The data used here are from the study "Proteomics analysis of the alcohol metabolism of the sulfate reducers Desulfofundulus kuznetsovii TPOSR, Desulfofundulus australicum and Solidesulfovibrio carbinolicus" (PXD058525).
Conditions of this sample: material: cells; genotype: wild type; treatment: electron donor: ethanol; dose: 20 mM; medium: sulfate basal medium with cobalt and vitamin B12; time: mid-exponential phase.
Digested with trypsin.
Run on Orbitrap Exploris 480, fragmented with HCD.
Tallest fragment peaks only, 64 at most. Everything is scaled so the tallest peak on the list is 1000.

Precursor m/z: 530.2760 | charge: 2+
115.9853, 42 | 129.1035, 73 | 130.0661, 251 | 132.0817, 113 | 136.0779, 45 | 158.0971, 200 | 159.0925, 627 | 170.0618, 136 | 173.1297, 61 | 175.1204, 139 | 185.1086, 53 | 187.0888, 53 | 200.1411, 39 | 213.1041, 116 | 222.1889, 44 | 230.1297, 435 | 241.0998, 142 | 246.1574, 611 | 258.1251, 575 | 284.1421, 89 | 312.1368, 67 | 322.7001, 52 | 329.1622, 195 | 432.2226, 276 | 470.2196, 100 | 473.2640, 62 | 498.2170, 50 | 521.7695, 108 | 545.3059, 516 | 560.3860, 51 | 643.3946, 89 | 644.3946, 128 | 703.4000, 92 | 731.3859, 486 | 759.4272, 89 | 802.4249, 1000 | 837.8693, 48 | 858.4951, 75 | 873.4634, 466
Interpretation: WAAWIADAR
Estimated probability: 99%
PTMs: none | Share of listed intensity explained: 68% | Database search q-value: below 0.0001 | Source protein: Tetratricopeptide repeat protein (C3Y92_16260, A0A4P6HR59) | Order taken from the database: A6-D7
Annotated peaks: y1 175.1204, y2 246.1574, y4 432.2226, y5 545.3059, y6 731.3859, y7 802.4249, y8 873.4634, b2 258.1251, b3 329.1622, a2 230.1297, immonium W 159.0925